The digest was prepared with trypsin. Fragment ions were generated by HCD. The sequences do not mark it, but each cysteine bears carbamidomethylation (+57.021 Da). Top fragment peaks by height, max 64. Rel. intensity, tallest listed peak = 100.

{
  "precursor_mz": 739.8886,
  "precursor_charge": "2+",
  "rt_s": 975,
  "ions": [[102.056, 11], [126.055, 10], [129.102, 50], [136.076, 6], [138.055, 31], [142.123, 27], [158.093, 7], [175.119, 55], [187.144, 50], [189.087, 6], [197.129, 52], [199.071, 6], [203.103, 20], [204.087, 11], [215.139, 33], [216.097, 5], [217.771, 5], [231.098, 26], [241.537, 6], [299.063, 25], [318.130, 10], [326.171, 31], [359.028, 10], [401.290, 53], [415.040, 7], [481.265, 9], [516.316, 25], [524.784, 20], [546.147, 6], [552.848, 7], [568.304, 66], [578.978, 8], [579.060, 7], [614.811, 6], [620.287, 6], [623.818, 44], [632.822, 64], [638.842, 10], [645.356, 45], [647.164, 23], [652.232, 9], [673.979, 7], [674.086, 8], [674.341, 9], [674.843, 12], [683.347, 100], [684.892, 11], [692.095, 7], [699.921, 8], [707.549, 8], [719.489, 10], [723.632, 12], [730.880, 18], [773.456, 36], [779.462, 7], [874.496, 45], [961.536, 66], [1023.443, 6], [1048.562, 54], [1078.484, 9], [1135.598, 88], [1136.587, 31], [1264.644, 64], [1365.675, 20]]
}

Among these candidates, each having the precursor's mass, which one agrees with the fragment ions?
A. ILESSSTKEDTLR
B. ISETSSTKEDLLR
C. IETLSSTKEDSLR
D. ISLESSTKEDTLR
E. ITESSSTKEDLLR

E
b and y ions matched to peaks: 3 for A, 13 for B, 5 for C, 3 for D and 18 for E.

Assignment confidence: very high, 99%
Marked peaks: 175.119: y1 | 401.290: y3 | 516.316: y4 | 645.356: y5 | 773.456: y6 | 874.496: y7 | 961.536: y8 | 481.265: y8^2 | 1048.562: y9 | 524.784: y9^2 | 1135.598: y10 | 568.304: y10^2 | 1264.644: y11 | 632.822: y11^2 | 1365.675: y12 | 683.347: y12^2 | 215.139: b2 | 1078.484: b10 | 158.093: y1-NH3 | 623.818: y11-H2O^2 | 674.341: y12-H2O^2 | 674.843: y12-NH3^2 | 197.129: b2-H2O | 326.171: b3-H2O | 187.144: a2 | 730.880: precursor-H2O^2 | 189.087: internal ST | 203.103: internal TE-CO | 231.098: internal TE | 318.130: internal TES | 102.056: imm. E